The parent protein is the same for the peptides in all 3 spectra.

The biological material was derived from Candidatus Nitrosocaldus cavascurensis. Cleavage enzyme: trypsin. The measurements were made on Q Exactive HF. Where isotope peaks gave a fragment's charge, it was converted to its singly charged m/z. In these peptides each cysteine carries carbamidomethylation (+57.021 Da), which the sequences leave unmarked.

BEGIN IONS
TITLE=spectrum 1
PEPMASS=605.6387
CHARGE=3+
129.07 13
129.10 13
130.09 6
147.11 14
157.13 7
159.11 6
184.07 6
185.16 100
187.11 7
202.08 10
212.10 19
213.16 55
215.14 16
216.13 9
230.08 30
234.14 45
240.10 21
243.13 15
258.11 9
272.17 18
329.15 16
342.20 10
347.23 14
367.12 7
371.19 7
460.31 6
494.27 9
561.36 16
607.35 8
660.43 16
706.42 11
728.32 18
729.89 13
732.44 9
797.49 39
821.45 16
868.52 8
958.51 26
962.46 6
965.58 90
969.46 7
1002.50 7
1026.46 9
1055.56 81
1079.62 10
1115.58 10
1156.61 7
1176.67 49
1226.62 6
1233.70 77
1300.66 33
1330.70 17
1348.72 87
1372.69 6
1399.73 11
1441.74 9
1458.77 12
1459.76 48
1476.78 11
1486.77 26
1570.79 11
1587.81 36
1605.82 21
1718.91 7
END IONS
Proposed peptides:
1. NDVSVGSTPHDVIYVGR | 99%
Peak identities:
- 202.08: a(2)
- 230.08: b(2)
- 329.15: b(3)
- 494.27: y(4)
- 607.35: y(5)
- 706.42: y(6)
- 821.45: y(7)
- 958.51: y(8)
- 1055.56: y(9)
- 1156.61: y(10)
- 1226.62: y(11)-17
- 1300.66: y(12)
- 1399.73: y(13)
- 1486.77: y(14)

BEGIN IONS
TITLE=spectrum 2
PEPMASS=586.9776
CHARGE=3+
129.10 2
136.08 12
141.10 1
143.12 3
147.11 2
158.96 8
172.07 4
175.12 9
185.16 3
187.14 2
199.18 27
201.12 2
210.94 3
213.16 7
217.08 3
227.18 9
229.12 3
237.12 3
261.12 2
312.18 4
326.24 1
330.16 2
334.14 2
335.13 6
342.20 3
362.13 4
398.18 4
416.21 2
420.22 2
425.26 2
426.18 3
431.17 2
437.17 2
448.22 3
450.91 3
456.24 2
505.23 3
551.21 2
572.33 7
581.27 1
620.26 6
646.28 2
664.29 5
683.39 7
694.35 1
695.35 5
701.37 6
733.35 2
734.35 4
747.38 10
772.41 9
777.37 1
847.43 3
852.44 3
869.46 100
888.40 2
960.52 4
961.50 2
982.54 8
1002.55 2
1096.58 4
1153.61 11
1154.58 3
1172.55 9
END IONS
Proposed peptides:
1. IIDTYGNLPAEFLHR | 99%
Peak identities:
- 136.08: immonium Y
- 172.07: int. GN
- 175.12: y(1)
- 199.18: a(2)
- 201.12: int. ID-28
- 217.08: int. DT
- 227.18: b(2)
- 229.12: int. ID
- 312.18: y(2)
- 330.16: int. IDT
- 335.13: int. YGN
- 342.20: b(3)
- 425.26: y(3)
- 437.17: int. DTYG
- 448.22: int. YGNL
- 572.33: y(4)
- 695.35: int. PAEFLH
- 701.37: y(5)
- 772.41: y(6)
- 777.37: b(7)
- 852.44: y(7)-17
- 869.46: y(7)
- 982.54: y(8)
- 1096.58: y(9)
- 1153.61: y(10)

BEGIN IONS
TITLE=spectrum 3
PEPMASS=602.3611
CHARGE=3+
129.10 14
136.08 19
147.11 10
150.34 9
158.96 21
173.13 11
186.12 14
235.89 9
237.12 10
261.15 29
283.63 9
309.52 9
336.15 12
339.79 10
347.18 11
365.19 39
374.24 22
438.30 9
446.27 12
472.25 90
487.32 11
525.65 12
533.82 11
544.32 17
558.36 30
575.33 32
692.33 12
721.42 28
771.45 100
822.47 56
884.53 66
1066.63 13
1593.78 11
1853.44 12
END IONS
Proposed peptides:
1. NLHPIPVIVTYALINK | 99%
Peak identities:
- 129.10: y(1)-18
- 136.08: immonium Y
- 147.11: y(1)
- 261.15: y(2)
- 336.15: int. TYA
- 347.18: b(3)-18
- 365.19: b(3)
- 374.24: y(3)
- 487.32: y(4)
- 533.82: b(10)-18^2+
- 558.36: y(5)
- 575.33: b(5)
- 721.42: y(6)
- 771.45: b(7)
- 822.47: y(7)
- 884.53: b(8)
- 1066.63: b(10)-18

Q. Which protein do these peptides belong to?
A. Poly(3-hydroxyalkanoate) polymerase subunit PhaC (phaC, A0A2K5ASV6).

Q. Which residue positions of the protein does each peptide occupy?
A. NDVSVGSTPHDVIYVGR (32-48), NLHPIPVIVTYALINK (63-78), IIDTYGNLPAEFLHR (196-210).

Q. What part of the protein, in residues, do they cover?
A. 13% of the sequence (48 out of 363 residues).